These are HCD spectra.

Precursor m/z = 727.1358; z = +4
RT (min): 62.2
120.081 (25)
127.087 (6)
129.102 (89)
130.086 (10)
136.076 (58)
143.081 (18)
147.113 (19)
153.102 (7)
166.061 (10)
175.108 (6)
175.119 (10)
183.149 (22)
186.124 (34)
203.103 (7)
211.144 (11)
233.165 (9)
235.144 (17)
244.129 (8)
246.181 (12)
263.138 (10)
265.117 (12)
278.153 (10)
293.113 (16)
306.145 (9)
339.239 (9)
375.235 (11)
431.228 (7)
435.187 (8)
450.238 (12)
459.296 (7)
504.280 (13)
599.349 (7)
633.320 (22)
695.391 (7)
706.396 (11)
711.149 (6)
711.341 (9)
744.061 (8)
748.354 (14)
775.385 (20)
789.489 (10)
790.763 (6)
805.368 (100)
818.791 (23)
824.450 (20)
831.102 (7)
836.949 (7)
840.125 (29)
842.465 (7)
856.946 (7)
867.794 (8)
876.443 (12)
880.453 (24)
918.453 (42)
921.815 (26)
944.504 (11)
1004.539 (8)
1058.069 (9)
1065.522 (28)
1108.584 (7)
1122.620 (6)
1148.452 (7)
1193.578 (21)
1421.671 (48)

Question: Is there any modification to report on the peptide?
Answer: Yes - carbamylation on the N-terminus.

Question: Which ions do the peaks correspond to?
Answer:
- y1 +R, 175.119
- y3 +TV, 375.235
- y4 +E, 504.280
- y5 +E, 633.320
- y6 +D, 748.354
- y7 +G, 805.368
- y8 +L, 918.453
- y9 +F, 1065.522
- y10 +Q, 1193.578
- y12 +PM, 1421.671
- y12++, 711.341
- y13++ +K, 775.385
- y15++ +PI, 880.453
- y16++ +K, 944.504
- y18++ +NL, 1058.069
- y21+++ +LDK, 824.450
- y23+++ +YE, 921.815
- b1 +(carb)-V, 143.081
- b2 +Y, 306.145
- b3 +E, 435.187
- y4-NH3++, 244.129
- a2, 278.153
- int PI-CO, 183.149
- int PI, 211.144
- int YE-CO, 265.117
- int YE, 293.113
- int LKP, 339.239
- int PIKPMQ, 695.391
- Imm-F, 120.081
- Imm-Y, 136.076

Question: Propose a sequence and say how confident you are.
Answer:
1) (carb)-VYELDKNLKPIKPMQFLGDEETVR (prob. 99%)

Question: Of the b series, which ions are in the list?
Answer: b1, b2 and b3.

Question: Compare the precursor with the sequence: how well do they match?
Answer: Calculated m/z 727.1337 implies an error of +2.9 ppm.

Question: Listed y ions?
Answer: y1, y3, y4, y5, y6, y7, y8, y9, y10, y12, y13, y15, y16, y18, y21 and y23.

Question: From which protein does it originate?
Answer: Phosphoglycerate mutase 1 (PGAM1, P18669), residues 217 to 240.